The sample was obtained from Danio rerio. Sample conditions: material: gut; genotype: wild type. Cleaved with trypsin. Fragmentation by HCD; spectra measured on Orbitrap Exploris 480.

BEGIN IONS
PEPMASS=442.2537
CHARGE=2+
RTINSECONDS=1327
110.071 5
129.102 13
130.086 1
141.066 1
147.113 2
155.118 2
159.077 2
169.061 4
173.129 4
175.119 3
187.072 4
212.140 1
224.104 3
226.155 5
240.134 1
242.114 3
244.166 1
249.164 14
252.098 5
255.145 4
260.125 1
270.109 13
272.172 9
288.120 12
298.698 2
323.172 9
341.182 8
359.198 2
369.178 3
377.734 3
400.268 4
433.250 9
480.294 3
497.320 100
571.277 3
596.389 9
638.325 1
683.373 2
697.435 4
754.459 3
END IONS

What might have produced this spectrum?
EGTVPKPR
Estimated confidence: very high
Alternative assignments: none close

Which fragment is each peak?
y1	175.119
y2	272.172
y3	400.268
y4	497.320
y4++	249.164
y5	596.389
y5++	298.698
y6	697.435
y7	754.459
y7++	377.734
b2	187.072
b3	288.120
y2-NH3	255.145
y4-NH3	480.294
b2-H2O	169.061
b3-H2O	270.109
b4-H2O	369.178
a2	159.077
a3	260.125
parent-H2O++	433.250
PK internal	226.155

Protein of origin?
Ribosomal protein L37 (rpl37, Q6IQJ7), residues 80 to 87.